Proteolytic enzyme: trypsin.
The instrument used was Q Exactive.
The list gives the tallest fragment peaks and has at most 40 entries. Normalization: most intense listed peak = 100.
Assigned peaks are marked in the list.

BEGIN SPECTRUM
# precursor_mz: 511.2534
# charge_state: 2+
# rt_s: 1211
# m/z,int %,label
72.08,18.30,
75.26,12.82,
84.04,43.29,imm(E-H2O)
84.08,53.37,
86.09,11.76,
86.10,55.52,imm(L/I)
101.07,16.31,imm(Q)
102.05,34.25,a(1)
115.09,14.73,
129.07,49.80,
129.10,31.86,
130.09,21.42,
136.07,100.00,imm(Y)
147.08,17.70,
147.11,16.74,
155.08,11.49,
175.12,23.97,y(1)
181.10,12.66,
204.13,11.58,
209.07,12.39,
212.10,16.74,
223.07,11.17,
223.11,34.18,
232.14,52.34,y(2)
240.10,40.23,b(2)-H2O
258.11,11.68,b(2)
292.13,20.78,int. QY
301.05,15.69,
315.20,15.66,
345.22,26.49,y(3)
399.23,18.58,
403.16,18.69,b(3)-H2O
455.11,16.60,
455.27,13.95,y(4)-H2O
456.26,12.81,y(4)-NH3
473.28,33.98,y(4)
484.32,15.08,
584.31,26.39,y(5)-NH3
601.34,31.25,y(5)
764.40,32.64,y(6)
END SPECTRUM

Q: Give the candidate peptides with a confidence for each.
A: EQYQQLGR
P(correct): 99%
Next best: none

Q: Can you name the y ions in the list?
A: y1, y2, y3, y4, y5 and y6.